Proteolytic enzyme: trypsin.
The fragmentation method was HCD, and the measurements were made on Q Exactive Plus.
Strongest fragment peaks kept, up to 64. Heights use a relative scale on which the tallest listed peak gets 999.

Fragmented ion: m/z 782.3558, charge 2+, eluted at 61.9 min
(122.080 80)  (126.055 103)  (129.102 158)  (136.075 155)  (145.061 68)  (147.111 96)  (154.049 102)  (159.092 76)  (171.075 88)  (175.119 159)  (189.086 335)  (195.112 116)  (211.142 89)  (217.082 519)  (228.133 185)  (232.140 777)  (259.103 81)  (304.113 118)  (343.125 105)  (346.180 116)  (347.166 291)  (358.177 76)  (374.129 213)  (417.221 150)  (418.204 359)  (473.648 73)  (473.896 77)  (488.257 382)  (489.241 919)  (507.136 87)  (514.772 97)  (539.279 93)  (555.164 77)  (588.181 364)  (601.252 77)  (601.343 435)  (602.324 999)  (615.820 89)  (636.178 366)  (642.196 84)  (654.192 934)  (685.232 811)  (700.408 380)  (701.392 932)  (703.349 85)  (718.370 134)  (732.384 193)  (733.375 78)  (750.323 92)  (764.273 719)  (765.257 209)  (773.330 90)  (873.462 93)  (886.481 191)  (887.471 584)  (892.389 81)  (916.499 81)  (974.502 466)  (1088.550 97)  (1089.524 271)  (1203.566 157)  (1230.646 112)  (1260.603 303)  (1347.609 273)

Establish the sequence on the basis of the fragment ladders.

The uncharged mass of the precursor at m/z 782.3558 (2+) is 1562.697 Da.

y fragments, read from the C-terminus, starting with one water and one proton (19.018):
y1 175.119: +156.101 = R
y2 232.140: +57.021 = G
y3 347.166: +115.026 = possibly D
y4 418.204: +71.038 = A
y5 489.241: +71.037 = A
y6 602.324: +113.083 = L/I
y7 701.392: +99.068 = V
y8 887.471: +186.079 = W
y9 974.502: +87.031 = S
y10 1089.524: +115.022 = D
y11 1203.566: +114.042 = N
y12 1260.603: +57.037 = G
Gap between the last y ion and the whole peptide (MH+): 303.10 = a stretch that the mass alone does not identify

b-ion ladder, read starting at the N-terminus, from a single proton (1.007):
b2 217.082: +216.075 = possibly D + T, or E + S
b3 304.113: +87.031 = S

Together the steps give <gap 216.075>SGNDSWVLAA<gap 115.026>GR, with each open stretch written as its mass. L = Leu or Ile.

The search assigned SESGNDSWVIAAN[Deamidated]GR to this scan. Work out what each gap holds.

- SE: calculated 216.075, observed 216.075
- N[Deamidated]: calculated 115.027, observed 115.026
Peptide mass: 1562.696 Da (calculated).

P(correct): 0.98
What each peak is:
m/z 145.061: int(SG)
m/z 159.092: immonium W
m/z 175.119: y1
m/z 189.086: a2
m/z 217.082: b2
m/z 232.140: y2
m/z 259.103: int(SGN)
m/z 304.113: b3
m/z 343.125: b4-H2O
m/z 347.166: y3
m/z 374.129: int(SGND)
m/z 418.204: y4
m/z 489.241: y5
m/z 602.324: y6
m/z 701.392: y7
m/z 887.471: y8
m/z 974.502: y9
m/z 1089.524: y10
m/z 1203.566: y11
m/z 1260.603: y12